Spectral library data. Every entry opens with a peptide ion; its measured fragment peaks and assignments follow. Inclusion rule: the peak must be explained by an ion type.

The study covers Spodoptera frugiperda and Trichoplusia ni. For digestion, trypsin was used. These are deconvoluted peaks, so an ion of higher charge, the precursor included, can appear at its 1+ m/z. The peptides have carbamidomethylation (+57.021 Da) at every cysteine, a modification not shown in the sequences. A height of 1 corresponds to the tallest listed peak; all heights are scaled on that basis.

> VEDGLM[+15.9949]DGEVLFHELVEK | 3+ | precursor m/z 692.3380
129.10,0.122 y1-H2O
147.11,0.147 y1
201.12,1.000 a2
229.12,0.490 b2
258.14,0.244 y2-H2O
263.07,0.171 internal M[+15.9949]D
276.16,0.237 y2
286.14,0.247 internal DGL
302.10,0.147 internal EDG
375.22,0.185 y3
449.13,0.090 internal M[+15.9949]DGE
488.31,0.188 y4
527.26,0.143 internal LFHE
617.35,0.255 y5
754.41,0.452 y6
901.48,0.669 y7
1014.56,0.726 y8
1113.63,0.564 y9
1242.68,0.093 y10
1299.70,0.205 y11
1414.72,0.542 y12
1497.76,0.353 y13-CH4SO
1561.75,0.096 y13
1731.86,0.296 y15
1782.90,0.329 y16-CH4SO
1846.90,0.565 y16
1957.94,0.114 y17-H2O
Posterior probability: 0.99

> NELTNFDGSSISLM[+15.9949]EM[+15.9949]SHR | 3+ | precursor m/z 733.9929
175.12,0.151 y1
215.14,0.113 internal LT
216.10,0.736 a2
226.08,0.275 b2-H2O
244.09,0.892 b2
357.18,0.383 b3
399.21,0.138 y3
546.24,0.132 y4
611.29,0.126 y5-CH4SO
675.29,0.268 y5
758.33,0.348 y6-CH4SO
822.33,0.359 y6
871.41,0.179 y7-CH4SO
935.41,0.213 y7
958.44,1.000 y8-CH4SO
1022.44,0.936 y8
1071.53,0.223 y9-CH4SO
1135.53,0.238 y9
1158.56,0.292 y10-CH4SO
1222.56,0.260 y10
1245.59,0.108 y11-CH4SO
1302.61,0.372 y12-CH4SO
1366.61,0.365 y12
1417.64,0.349 y13-CH4SO
1481.64,0.278 y13
1564.70,0.280 y14-CH4SO
1628.70,0.239 y14
1825.77,0.123 y16-H2O
1843.80,0.250 y16
1892.88,0.131 y17-CH4SO
1956.87,0.130 y17
Posterior probability: 0.99

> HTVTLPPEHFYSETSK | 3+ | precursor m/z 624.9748
129.10,0.099 y1-H2O
130.09,0.048 y1-NH3
136.08,0.135 imm Y
147.11,0.145 y1
201.12,0.043 internal TV
216.13,0.039 y2-H2O
234.14,0.103 y2
239.12,0.244 b2
302.17,0.057 internal TVT
324.16,0.039 internal PPE
335.19,0.095 y3
439.23,0.049 b4
506.76,0.060 b9++
534.31,0.257 b5-H2O
552.32,0.259 b5
714.33,0.133 y6
811.38,0.040 b14-H2O++
857.45,0.160 b8-H2O
861.40,0.334 y7
875.46,0.112 b8
998.46,0.324 y8
1224.57,0.307 y10
1321.61,1.000 y11
Posterior probability: 0.99

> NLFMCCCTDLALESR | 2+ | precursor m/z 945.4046
120.08,0.442 imm F
200.14,0.388 a2
228.14,0.650 b2
262.15,0.261 y2
375.20,0.375 b3
688.40,0.286 y6
1064.49,0.266 y9
1224.54,0.922 y10
1384.56,1.000 y11
1515.61,0.861 y12
Posterior probability: 0.99